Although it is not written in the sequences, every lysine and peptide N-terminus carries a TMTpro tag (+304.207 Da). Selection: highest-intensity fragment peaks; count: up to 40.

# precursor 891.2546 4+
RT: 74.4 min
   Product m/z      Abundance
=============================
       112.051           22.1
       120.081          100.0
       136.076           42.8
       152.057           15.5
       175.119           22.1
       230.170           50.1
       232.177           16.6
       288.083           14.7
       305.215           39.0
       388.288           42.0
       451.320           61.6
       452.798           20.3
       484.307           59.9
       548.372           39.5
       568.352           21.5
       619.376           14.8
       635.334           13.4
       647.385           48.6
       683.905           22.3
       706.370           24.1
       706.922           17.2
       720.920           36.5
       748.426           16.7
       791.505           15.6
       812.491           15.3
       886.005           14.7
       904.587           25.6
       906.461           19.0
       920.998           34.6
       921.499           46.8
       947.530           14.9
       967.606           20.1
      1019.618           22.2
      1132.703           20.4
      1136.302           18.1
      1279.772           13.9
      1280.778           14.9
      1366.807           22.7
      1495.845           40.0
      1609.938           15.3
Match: KTEPATGFIDGDLIESFLDISRPK, probability 99%
Mods: only the fixed ones
Elemental formula: C143[13C]21H264N32[15N]6O48
Calculated monoisotopic mass: 3560.9912 Da
Error: -0.5 ppm
Intensity explained: 68%
Protein: DNA damage-binding protein 1 (DDB1, Q16531)
Organism: Homo sapiens
Neutral mass: 3560.989 Da
Order taken from the database: K1-E3, P4-A5, T6-G7, I9-D10, G11-D12, S21-R22
Fragment assignments: 120.08 -> immonium F | 288.08 -> internal-DGD | 305.22 -> tag ion | 451.32 -> y1 | 452.80 -> y5++ | 484.31 -> b3++ | 548.37 -> y2 | 568.35 -> b5++ | 647.39 -> b7++ | 683.91 -> y9++ | 720.92 -> b8++ | 748.43 -> y10++ | 791.51 -> y4 | 904.59 -> y5 | 921.00 -> b12++ | 921.50 -> b12++ M+1 | 947.53 -> y14++ | 967.61 -> b3 | 1019.62 -> y6 | 1132.70 -> y7 | 1279.77 -> y8 | 1280.78 -> y8 M+1 | 1366.81 -> y9 | 1495.85 -> y10

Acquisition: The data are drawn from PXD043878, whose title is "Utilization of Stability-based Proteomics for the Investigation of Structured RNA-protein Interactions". Sample source (organism): Homo sapiens. Experimental condition: strain: LNCaP; material: nuclear lysate. The sample was digested using trypsin. The instrument in this experiment was Orbitrap Exploris 480; ions were fragmented by HCD.